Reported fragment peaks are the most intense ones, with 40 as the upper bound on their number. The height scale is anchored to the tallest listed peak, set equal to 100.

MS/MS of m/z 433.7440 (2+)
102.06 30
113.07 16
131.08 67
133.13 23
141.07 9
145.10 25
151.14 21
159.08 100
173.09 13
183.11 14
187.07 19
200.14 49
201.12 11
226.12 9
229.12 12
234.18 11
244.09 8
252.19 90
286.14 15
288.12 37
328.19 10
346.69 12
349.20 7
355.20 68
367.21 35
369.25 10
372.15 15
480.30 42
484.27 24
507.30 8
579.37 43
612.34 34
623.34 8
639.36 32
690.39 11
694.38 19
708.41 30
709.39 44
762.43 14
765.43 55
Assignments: [(102.06, "immonium E"), (131.08, "a2"), (133.13, "y1-18"), (141.07, "b2-18"), (151.14, "y1"), (159.08, "b2"), (187.07, "internal GE"), (201.12, "internal EV-28"), (229.12, "internal EV"), (234.18, "y2-18"), (252.19, "y2"), (286.14, "internal GEV"), (288.12, "b3"), (328.19, "internal VLD"), (349.20, "y3-18"), (367.21, "y3"), (480.30, "y4"), (579.37, "y5"), (690.39, "y6-18"), (708.41, "y6"), (765.43, "y7")]
Likeliest peptide: TGEVLDTK(+4)
Reliability: almost certain
Elemental formula: C36H59[2H]4N9O15 | Theoretical neutral mass: 865.4695 Da | Matched intensity: 62% | Cleavages seen: 7 of 7 | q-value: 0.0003 | Species: Homo sapiens | Residues whose order the peaks leave open: none

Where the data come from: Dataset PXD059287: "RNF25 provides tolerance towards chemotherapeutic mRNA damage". Origin (species): Homo sapiens. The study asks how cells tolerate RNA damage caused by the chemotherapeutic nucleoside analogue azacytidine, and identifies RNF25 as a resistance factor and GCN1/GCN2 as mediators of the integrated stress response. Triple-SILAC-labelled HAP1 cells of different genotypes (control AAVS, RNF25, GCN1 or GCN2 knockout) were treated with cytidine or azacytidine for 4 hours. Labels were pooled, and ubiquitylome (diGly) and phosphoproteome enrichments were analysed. Experimental condition: strain: HAP1; material: cells; dose: 5 µM; time: 4 hours; extract: diGly (ubiquitin remnant) peptide enrichment. The protease used was trypsin. Acquisition: HCD on Q Exactive Plus.